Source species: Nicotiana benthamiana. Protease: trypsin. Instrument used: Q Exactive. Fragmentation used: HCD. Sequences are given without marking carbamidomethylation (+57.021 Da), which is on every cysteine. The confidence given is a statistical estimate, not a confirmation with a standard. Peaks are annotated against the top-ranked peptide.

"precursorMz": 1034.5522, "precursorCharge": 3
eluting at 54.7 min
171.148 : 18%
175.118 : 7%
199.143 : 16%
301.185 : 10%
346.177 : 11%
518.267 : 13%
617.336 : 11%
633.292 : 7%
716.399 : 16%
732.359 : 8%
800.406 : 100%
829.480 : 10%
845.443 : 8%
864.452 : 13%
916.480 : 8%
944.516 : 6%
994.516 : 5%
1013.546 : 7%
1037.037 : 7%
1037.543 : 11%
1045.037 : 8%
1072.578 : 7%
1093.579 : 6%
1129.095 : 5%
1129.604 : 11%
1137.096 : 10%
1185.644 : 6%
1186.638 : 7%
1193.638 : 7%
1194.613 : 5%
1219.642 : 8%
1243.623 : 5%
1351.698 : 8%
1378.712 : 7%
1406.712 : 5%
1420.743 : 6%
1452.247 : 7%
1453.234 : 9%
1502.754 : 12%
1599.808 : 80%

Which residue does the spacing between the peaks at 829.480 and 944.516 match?
The gap is 115.036, which matches aspartate (D), residue mass 115.027.

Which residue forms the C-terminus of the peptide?
R, that is, arginine.

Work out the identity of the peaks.
175.12 → y1 +R
518.27 → y5
617.34 → y6 +V
716.40 → y7 +V
829.48 → y8 +I
944.52 → y9 +D
1072.58 → y11 +GA
1219.64 → y12 +F
1502.75 → y15 +PGE
1599.81 → y16 +P
800.41 → y16 2+
864.45 → y17 2+ +K
1037.04 → y20 2+ +TML
1093.58 → y21 2+ +L
1129.10 → y22 2+ +A
1185.64 → y23 2+ +L
1378.71 → y27 2+
1452.25 → y28 2+ +M(ox)
199.14 → b2 +VV
346.18 → b3 +M(ox)
732.36 → b7
845.44 → b8 +L
916.48 → b9 +A
1193.64 → b23 2+
1243.62 → b12-H2O
171.15 → a2
1037.54 → y20 2+ M+1
1129.60 → y22 2+ M+1

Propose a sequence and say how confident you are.
1. VVM(ox)ASDLLALTMLKPPGEFGADIVVGSAQR [0.99]

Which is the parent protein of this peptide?
Glycine cleavage system P protein (LOC104243601, A0A1U7YE93, Nicotiana sylvestris), residues 317 to 346 (other genes whose proteins hold it: 1).